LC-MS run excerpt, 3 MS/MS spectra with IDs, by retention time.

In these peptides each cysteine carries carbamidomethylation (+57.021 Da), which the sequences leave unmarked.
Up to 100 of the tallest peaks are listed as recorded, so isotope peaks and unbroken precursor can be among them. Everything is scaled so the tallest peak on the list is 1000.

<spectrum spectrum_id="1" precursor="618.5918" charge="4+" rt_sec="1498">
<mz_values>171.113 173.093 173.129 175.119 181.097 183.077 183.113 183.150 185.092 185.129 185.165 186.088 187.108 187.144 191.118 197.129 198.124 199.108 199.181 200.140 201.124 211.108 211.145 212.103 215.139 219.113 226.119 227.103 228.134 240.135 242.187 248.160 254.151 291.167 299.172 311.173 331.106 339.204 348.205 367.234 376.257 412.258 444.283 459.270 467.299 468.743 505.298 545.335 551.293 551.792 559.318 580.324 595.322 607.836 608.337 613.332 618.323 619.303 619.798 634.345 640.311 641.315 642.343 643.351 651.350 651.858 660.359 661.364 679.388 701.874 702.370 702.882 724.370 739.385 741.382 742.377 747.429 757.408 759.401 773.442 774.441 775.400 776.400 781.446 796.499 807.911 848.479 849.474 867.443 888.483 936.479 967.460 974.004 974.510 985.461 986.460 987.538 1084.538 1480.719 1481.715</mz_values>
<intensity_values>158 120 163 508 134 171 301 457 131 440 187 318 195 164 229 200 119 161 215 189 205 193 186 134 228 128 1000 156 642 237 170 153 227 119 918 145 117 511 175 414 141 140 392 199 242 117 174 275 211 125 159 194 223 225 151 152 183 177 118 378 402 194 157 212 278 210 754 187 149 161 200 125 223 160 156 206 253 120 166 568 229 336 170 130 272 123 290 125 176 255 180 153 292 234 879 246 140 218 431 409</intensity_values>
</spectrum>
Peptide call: INAIIPQLKPEQDYTIEEKTK [99%]
Monoisotopic mass: 2470.3319 Da
Bonds covered: 11 of 20
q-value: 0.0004
Protein: Protein translocase subunit SecA (secA, A0A0K2G7Q5)
Protein positions: 258-278
Measured neutral mass: 2470.338 Da
Peak assignments:
| m/z | ion |
|---|---|
| 200.140 | a2 |
| 211.108 | b2-NH3 |
| 228.134 | b2 |
| 248.160 | y2 |
| 299.172 | b3 |
| 376.257 | y3 |
| 412.258 | b4 |
| 505.298 | y4 |
| 634.345 | y5 |
| 747.429 | y6 |
| 848.479 | y7 |
| 974.004 | y16^2 |
| 974.510 | y16^2 M+1 |
| 1480.719 | y12 |
| 1481.715 | y12 M+1 |

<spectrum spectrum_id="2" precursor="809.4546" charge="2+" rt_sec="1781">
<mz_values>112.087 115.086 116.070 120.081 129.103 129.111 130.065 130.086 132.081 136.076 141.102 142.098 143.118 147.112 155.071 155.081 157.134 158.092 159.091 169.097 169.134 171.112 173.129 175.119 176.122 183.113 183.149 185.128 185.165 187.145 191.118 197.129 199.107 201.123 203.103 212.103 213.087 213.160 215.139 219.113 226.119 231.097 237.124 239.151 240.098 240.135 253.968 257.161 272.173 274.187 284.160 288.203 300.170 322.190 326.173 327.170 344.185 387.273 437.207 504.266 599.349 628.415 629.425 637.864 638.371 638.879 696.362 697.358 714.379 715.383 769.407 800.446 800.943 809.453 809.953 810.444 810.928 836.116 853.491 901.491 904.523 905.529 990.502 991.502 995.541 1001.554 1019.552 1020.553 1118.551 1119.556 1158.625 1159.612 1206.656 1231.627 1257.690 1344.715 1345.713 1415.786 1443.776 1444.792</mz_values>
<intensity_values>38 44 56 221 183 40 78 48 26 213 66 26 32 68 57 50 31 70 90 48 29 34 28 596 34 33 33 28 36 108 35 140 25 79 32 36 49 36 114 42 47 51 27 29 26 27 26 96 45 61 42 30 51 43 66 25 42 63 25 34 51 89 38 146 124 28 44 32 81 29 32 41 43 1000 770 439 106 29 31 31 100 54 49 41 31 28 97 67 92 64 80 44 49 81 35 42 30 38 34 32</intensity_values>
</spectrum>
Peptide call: LTEVRDFEQLIVR [99%]
Monoisotopic mass: 1616.8886 Da
Bonds covered: 9 of 12
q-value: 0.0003
Protein: Multidrug efflux system protein (NITMOv2_0025, A0A0K2G6J6)
Protein positions: 242-254
Measured neutral mass: 1616.895 Da
Peak assignments:
| m/z | ion |
|---|---|
| 112.087 | Imm-R-NH3 |
| 120.081 | Imm-F |
| 158.092 | y1-NH3 |
| 175.119 | y1 |
| 176.122 | y1 M+1 |
| 185.165 | int(IV-CO) |
| 187.145 | a2 |
| 197.129 | b2-H2O |
| 203.103 | int(TE-CO) |
| 213.087 | int(TE-H2O) |
| 213.160 | int(IV) |
| 215.139 | b2 |
| 231.097 | int(TE) |
| 257.161 | y2-NH3 |
| 274.187 | y2 |
| 326.173 | b3-H2O |
| 344.185 | b3 |
| 387.273 | y3 |
| 599.349 | b5 |
| 628.415 | y5 |
| 637.864 | y10^2 |
| 638.371 | y10^2 M+1 |
| 696.362 | b6-H2O |
| 714.379 | b6 |
| 715.383 | b6 M+1 |
| 800.446 | prec-H2O^2 |
| 800.943 | prec-H2O^2 M+1 |
| 809.453 | prec^2 |
| 809.953 | prec^2 M+1 |
| 904.523 | y7 |
| 905.529 | y7 M+1 |
| 990.502 | b8 |
| 991.502 | b8 M+1 |
| 1001.554 | y8-H2O |
| 1019.552 | y8 |
| 1020.553 | y8 M+1 |
| 1118.551 | b9 |
| 1119.556 | b9 M+1 |
| 1158.625 | y9-NH3 |
| 1231.627 | b10 |
| 1257.690 | y10-NH3 |
| 1344.715 | b11 |
| 1345.713 | b11 M+1 |
| 1415.786 | a12 |
| 1443.776 | b12 |
| 1444.792 | b12 M+1 |

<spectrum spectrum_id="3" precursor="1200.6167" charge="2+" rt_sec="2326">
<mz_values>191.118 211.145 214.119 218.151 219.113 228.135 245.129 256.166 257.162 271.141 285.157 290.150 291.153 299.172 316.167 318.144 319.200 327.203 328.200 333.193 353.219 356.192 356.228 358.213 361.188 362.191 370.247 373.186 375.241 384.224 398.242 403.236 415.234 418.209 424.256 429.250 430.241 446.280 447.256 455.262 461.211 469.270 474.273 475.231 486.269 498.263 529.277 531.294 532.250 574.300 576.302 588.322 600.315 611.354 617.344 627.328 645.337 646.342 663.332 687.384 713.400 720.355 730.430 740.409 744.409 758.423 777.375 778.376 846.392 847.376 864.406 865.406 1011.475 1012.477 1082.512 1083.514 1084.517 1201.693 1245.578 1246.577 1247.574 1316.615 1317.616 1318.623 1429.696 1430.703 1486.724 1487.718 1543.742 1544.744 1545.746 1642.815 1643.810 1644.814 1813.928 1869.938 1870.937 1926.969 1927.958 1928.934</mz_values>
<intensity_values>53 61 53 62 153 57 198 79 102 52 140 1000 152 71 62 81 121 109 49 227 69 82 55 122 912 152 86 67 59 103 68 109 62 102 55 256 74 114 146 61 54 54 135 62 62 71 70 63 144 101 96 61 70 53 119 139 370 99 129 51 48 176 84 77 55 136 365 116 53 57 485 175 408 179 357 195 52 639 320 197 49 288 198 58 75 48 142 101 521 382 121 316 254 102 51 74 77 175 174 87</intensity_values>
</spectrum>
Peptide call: AAFAIGGGIVGGLAYAFSGGSEQTAK [99%]
Monoisotopic mass: 2399.2121 Da
Bonds covered: 22 of 25
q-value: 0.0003
Protein: Uncharacterized protein (NITMOv2_0186, A0A0K2G6M7)
Protein positions: 64-89
Measured neutral mass: 2399.219 Da
Peak assignments:
| m/z | ion |
|---|---|
| 191.118 | int(AF-CO) |
| 214.119 | int(VGG) |
| 218.151 | y2 |
| 219.113 | int(AF) |
| 228.135 | int(IGG) |
| 285.157 | int(IGGG) |
| 290.150 | b3 |
| 291.153 | b3 M+1 |
| 299.172 | int(AIGG) |
| 319.200 | y3 |
| 327.203 | int(GGIV) |
| 333.193 | a4 |
| 361.188 | b4 |
| 362.191 | b4 M+1 |
| 403.236 | int(AFAI) |
| 429.250 | y4-H2O |
| 446.280 | a5 |
| 447.256 | y4 |
| 474.273 | b5 |
| 531.294 | b6 |
| 576.302 | y5 |
| 588.322 | b7 |
| 617.344 | a8 |
| 627.328 | b8-H2O |
| 645.337 | b8 |
| 646.342 | b8 M+1 |
| 663.332 | y6 |
| 720.355 | y7 |
| 730.430 | a9 |
| 740.409 | b9-H2O |
| 758.423 | b9 |
| 777.375 | y8 |
| 778.376 | y8 M+1 |
| 846.392 | y9-H2O |
| 847.376 | y9-NH3 |
| 864.406 | y9 |
| 865.406 | y9 M+1 |
| 1011.475 | y10 |
| 1012.477 | y10 M+1 |
| 1082.512 | y11 |
| 1083.514 | y11 M+1 |
| 1084.517 | y11 M+2 |
| 1245.578 | y12 |
| 1246.577 | y12 M+1 |
| 1247.574 | y12 M+2 |
| 1316.615 | y13 |
| 1317.616 | y13 M+1 |
| 1318.623 | y13 M+2 |
| 1429.696 | y14 |
| 1430.703 | y14 M+1 |
| 1486.724 | y15 |
| 1487.718 | y15 M+1 |
| 1543.742 | y16 |
| 1544.744 | y16 M+1 |
| 1545.746 | y16 M+2 |
| 1642.815 | y17 |
| 1643.810 | y17 M+1 |
| 1644.814 | y17 M+2 |
| 1869.938 | y20 |
| 1870.937 | y20 M+1 |
| 1926.969 | y21 |
| 1927.958 | y21 M+1 |

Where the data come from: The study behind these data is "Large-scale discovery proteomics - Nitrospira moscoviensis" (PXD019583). This one is from Nitrospira moscoviensis. Conditions of this sample: strain: M-1; genome: NZ_CP011801.1; material: cells; medium: NOB mineral salts medium with nitrite; setting: membrane bioreactor, steady state; extract: membrane protein fraction (DDM solubilised). The peptides result from digestion with trypsin. Data acquired on Q Exactive.